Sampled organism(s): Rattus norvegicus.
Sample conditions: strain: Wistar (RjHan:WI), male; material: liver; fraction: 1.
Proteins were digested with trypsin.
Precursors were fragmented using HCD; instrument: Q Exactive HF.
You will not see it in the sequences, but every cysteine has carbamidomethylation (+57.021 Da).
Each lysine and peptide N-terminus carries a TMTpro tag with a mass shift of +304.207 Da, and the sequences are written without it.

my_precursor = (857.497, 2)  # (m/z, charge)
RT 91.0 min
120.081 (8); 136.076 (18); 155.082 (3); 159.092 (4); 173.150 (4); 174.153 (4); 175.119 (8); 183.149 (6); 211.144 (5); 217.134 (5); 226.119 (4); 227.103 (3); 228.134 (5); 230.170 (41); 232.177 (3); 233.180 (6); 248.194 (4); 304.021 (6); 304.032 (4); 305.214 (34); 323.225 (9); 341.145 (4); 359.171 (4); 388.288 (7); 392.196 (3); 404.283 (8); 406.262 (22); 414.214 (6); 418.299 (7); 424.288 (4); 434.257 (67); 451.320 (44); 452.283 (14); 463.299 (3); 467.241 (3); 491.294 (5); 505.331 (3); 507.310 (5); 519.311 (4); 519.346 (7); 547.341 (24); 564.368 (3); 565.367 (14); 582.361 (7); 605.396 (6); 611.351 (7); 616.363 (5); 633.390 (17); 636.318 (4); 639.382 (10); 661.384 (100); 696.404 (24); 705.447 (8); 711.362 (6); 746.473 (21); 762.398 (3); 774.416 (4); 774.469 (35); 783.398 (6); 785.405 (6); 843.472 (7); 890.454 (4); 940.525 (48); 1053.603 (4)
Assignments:
y1 +K	451.320
y2 +M	582.361
y3 +G	639.382
y4 +G	696.404
y5 +F	843.472
y6 +P	940.525
y7 +L	1053.603
b1 +E	434.257
b2 +L	547.341
b3 +N	661.384
b4 +L	774.469
a1	406.262
a2	519.346
a3	633.390
a4	746.473
LP-CO internal	183.149
LP internal	211.144
LN internal	228.134
PFGG internal	359.171
immonium F	120.081
cleaved tag	305.214
Suggested sequence: ELNLPFGGMK (confidence 99%)
Mods: only the fixed ones | Chemical formula: C66[13C]14H130N14[15N]4O20S | Monoisotopic mass: 1712.9781 Da | Explained intensity: 64% | Cleavages seen: 9 of 9 | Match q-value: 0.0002 | Observed mass: 1712.979 Da